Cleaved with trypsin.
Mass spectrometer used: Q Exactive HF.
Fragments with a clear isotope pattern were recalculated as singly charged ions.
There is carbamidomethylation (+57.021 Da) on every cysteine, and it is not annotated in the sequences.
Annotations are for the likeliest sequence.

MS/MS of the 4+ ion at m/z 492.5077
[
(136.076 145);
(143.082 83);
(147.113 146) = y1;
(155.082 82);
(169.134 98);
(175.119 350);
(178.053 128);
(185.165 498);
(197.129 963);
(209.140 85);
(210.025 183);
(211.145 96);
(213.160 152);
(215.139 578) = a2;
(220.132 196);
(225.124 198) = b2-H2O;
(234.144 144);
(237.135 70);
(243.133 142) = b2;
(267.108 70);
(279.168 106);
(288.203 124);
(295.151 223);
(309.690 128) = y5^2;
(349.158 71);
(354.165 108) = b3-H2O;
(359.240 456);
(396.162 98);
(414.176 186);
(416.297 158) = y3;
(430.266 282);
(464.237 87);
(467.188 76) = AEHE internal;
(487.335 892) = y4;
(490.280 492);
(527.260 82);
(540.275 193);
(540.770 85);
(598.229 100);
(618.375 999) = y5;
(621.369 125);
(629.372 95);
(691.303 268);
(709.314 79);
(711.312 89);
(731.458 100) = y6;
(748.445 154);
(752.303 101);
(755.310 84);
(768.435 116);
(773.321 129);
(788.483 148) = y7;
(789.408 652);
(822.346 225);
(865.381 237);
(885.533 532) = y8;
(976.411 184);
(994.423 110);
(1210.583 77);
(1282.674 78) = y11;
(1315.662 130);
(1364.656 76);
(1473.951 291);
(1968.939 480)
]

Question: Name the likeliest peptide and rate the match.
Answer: EIELAEHEMPGLMAIRK (confidence 99%)

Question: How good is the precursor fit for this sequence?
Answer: Using the theoretical m/z of 492.5077, one obtains an error of 0.0 ppm.

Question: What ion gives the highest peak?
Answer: At m/z 618.375: y5, corresponding to the last 5 residues (MAIRK), charge 1+.

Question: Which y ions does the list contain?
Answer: y1, y3, y4, y5, y6, y7, y8 and y11.

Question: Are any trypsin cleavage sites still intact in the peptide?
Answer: Missed cleavages: 1; C-terminal to R16.